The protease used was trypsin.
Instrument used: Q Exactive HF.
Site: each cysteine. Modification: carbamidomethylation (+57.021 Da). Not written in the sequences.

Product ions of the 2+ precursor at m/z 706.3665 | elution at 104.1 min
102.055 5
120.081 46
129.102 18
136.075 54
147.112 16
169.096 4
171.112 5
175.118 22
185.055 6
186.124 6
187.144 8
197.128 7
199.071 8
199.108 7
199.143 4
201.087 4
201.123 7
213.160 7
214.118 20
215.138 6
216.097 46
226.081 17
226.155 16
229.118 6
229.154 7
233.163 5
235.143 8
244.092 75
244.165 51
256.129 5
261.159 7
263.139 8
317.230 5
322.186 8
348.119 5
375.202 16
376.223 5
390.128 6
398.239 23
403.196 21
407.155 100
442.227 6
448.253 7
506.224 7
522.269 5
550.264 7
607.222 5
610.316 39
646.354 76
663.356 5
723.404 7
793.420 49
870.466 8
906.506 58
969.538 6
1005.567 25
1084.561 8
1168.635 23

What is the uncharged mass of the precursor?
With 1.00728 as the proton mass, (m/z − 1.00728) × 2 = 1410.718 Da.

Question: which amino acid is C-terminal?
That is lysine (K).

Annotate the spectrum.
y1+ 147.112
y2+ 244.165
y4+ 448.253
y6+ 646.354
y7+ 793.420
y8+ 906.506
y9+ 1005.567
y10+ 1168.635
b2+ 244.092
b3+ 407.155
b4+ 506.224
y1-H2O+ 129.102
y2-H2O+ 226.155
b2-H2O+ 226.081
b3-NH3+ 390.128
a2+ 216.097
int PT-CO 171.112
int PT 199.108
int VL 213.160
int LF-CO 233.163
int YV-CO 235.143
int PTG 256.129
int LF 261.159
int YV 263.139
int YVL 376.223
int FPTG 403.196
imm(E) 102.055
imm(F) 120.081
imm(Y) 136.075

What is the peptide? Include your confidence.
NEYVLFPTGFPK
Confidence in the match: secure
Close rivals: -

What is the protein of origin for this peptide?
Uncharacterized protein (AWC38_SpisGene4292, A0A2B4SPA7), residues 512 to 523.

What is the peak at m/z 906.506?
The ion observed at m/z 906.506 is y8+. It represents the last 8 residues (LFPTGFPK), charge 1+.

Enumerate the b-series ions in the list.
b2, b3 and b4.

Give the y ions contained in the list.
y1, y2, y4, y6, y7, y8, y9 and y10.